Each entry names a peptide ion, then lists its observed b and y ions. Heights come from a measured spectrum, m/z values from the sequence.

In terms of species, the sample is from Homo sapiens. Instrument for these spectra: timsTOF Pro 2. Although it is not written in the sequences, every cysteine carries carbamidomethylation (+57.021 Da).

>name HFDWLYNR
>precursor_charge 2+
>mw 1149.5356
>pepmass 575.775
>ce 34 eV
# M/Z	Relative intensity %	annotation
285.135	34	b2
400.162	75	b3
452.225	62	y3
565.309	38	y4
586.241	7	b4
699.325	40	b5
751.389	81	y5
862.388	56	b6
866.416	100	y6
1013.484	43	y7

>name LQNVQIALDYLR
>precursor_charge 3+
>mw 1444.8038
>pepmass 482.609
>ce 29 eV
# M/Z	Relative intensity %	annotation
242.150	39	b2
340.192	49	y5^2
356.193	23	b3
451.266	71	y3
455.261	82	b4
566.293	82	y4
583.320	48	b5
679.377	100	y5
750.414	62	y6
767.441	15	b7
863.499	29	y7

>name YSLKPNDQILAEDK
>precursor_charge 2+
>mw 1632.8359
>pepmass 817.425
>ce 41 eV
# M/Z	Relative intensity %	annotation
364.187	64	b3
391.182	71	y3
462.219	63	y4
492.282	65	b4
575.304	45	y5
589.334	49	b5
703.377	37	b6
816.446	61	y7
818.404	100	b7
931.473	63	y8
1045.516	42	y9
1059.547	35	b9
1142.569	85	y10
1172.631	23	b10
1270.664	42	y11

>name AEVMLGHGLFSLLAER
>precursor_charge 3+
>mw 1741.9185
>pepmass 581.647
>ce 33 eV
# M/Z	Relative intensity %	annotation
375.199	79	y3
488.283	47	y4
528.271	34	b10^2
571.819	43	y10^2
600.330	34	y11^2
601.367	46	y5
656.872	38	y12^2
688.399	63	y6
722.392	93	y13^2
738.360	4	b7
771.927	34	y14^2
795.382	65	b8
835.467	80	y7
836.448	100	y15^2
908.466	20	b9
948.551	22	y8
1005.573	43	y9
1055.534	19	b10
1142.632	11	y10
1199.653	46	y11
1312.737	29	y12

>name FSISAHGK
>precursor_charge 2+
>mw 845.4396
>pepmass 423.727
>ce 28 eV
# M/Z	Relative intensity %	annotation
204.134	10	y2
235.108	13	b2
341.193	16	y3
348.192	9	b3
412.230	7	y4
499.262	28	y5
612.346	34	y6
699.378	100	y7
700.341	11	b7

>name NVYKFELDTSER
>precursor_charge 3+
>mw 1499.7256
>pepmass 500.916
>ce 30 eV
# M/Z	Relative intensity %	annotation
214.119	11	b2
304.162	19	y2
377.182	2	b3
391.194	27	y3
391.198	21	b6^2
492.241	100	y4
505.253	21	b8^2
505.277	2	b4
562.783	29	y9^2
607.268	67	y5
644.314	11	y10^2
652.345	13	b5
720.352	24	y6
781.388	11	b6
849.395	16	y7
996.463	46	y8
1009.499	28	b8
1124.558	9	y9